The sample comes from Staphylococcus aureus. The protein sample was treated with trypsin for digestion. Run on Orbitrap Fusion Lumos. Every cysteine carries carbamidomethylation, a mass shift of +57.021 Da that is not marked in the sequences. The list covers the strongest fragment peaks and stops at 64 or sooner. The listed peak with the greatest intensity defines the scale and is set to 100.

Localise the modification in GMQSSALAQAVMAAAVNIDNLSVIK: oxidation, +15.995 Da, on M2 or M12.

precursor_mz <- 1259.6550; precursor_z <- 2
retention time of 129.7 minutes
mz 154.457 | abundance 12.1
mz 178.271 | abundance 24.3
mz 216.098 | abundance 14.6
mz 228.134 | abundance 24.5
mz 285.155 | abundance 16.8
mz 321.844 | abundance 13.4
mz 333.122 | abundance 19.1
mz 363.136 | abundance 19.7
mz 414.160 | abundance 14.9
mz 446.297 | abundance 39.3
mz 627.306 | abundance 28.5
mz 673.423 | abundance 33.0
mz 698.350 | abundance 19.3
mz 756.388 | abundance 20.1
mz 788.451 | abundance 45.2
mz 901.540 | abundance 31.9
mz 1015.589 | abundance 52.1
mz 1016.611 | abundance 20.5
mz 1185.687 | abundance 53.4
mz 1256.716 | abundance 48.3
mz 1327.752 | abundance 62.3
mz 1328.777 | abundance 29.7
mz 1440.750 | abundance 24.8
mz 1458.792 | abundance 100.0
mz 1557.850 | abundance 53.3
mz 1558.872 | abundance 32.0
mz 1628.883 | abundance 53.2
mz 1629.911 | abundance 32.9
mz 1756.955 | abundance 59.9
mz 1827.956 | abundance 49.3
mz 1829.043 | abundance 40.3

Assigned site M2: GM[+15.9949]QSSALAQAVMAAAVNIDNLSVIK. There is a fit between y14 at 1458.792, y15 at 1557.850 and y17 at 1756.955 and M2, and none between y14 at 1458.792, y15 at 1557.850 and y17 at 1756.955 and M12.

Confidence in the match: 99%
Fragment matches: y4 at 446.297, y6 at 673.423, y7 at 788.451, y8 at 901.540, y9 at 1015.589, y11 at 1185.687, y12 at 1256.716, y13 at 1327.752, y14 at 1458.792, y15 at 1557.850, y16 at 1628.883, y17 at 1756.955, b3 at 333.122, b7-CH4SO at 627.306, b8-CH4SO at 698.350, internal QS at 216.098, internal NI at 228.134, internal AVN at 285.155